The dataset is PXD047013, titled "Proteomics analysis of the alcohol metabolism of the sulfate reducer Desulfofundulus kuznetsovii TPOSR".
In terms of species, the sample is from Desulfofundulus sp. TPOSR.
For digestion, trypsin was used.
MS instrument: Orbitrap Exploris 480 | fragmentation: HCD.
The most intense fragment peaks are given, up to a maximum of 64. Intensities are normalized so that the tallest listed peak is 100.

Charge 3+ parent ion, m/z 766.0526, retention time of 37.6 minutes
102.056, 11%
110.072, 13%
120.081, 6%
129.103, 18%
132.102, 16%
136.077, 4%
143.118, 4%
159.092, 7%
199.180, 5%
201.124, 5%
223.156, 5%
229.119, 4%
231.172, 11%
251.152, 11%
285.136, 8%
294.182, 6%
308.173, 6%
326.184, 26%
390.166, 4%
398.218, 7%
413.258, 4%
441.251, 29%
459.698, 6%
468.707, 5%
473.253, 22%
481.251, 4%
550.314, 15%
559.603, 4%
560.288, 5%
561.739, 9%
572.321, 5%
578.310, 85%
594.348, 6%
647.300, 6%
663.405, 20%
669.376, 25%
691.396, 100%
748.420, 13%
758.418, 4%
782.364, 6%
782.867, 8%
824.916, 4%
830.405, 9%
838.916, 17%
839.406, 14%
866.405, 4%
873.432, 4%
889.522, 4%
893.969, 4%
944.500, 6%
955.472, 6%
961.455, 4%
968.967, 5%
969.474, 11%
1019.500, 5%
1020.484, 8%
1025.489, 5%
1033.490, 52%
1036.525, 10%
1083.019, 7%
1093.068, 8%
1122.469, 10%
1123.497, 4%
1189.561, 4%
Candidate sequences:
1) AVHSHDGMTADWVRLPYEVL, probability 0.90
Modified residues: none | Molecular formula: C103H154N28O30S | Theoretical neutral mass: 2295.1106 Da | Mass error: +11.0 ppm | Cleavages seen: 9 of 19 | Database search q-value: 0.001 | Protein: GMP synthase [glutamine-hydrolyzing] (guaA, A0A1M6IVY8) | Protein positions: 463-482 | Cleavage: one end was not made by the enzyme
Identified fragments: 1033.490: b18++, 132.102: y1, 110.072: H immonium, 231.172: y2, 102.056: E immonium, 1122.469: b11, 561.739: b11++, 782.867: b14++ isotope, 1083.019: b19++, 159.092: W immonium, 459.698: b9-H2O++, 782.364: b14++, 647.300: b6, 308.173: b3, 468.707: b9++, 968.967: b17++, 889.522: y7, 390.166: internal-PYE, 143.118: a2, 136.077: Y immonium